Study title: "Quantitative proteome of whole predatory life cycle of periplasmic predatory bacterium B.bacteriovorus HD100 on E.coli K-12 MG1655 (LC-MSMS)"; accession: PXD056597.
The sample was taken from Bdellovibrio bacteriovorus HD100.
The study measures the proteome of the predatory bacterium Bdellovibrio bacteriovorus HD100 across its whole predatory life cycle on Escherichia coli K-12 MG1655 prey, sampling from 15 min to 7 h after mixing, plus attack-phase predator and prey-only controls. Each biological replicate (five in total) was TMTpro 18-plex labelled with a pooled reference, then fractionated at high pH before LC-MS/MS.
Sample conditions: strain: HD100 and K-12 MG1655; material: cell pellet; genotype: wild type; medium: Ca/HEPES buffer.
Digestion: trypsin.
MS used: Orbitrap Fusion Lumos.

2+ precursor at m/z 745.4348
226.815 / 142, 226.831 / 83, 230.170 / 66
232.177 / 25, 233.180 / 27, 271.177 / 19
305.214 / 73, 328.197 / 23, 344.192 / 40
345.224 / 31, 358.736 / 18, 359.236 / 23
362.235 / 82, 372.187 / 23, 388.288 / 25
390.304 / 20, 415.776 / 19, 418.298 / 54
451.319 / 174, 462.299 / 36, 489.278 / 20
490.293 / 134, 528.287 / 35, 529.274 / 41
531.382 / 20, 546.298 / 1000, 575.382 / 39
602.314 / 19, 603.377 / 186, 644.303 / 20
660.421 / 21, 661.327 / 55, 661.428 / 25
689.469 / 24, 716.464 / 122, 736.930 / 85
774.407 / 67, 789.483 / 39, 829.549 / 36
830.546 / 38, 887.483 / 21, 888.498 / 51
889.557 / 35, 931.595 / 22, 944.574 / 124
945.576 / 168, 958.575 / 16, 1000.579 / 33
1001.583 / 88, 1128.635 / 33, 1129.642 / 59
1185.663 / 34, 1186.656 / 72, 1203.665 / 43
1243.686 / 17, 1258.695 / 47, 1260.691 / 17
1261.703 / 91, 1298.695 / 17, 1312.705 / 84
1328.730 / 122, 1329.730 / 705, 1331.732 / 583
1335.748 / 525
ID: (tmtpro)-GQLILDGGSGIR
Match probability: 0.99
PTMs: a TMTpro tag on the N-terminus
Chemical formula: C58[13C]7H113N17[15N]2O20
Precursor mass error: -2.3 ppm
Matched intensity: 40%
Protein match: Metallo-beta-lactamase superfamily protein (Bd3353, Q6MI25)
Residues: 74-85
Species: Bdellovibrio bacteriovorus
Residues whose order the peaks leave open: G8-S9, G10-R12
Peak annotations: 546.298: y6, 603.377: b3, 490.293: b2, 944.574: b6, 716.464: b4, 1001.583: b7, 736.930: parent-NH3++, 362.235: b1, 305.214: tag ion, 774.407: y8, 661.327: y7, 529.274: y6-NH3, 575.382: a3, 830.546: b5 13C, 829.549: b5, 462.299: a2, 528.287: y6-H2O, 1128.635: y11, 1000.579: y10, 345.224: y3, 328.197: y3-NH3, 887.483: y9, 489.278: y5, 644.303: y7-NH3, 271.177: y2-NH3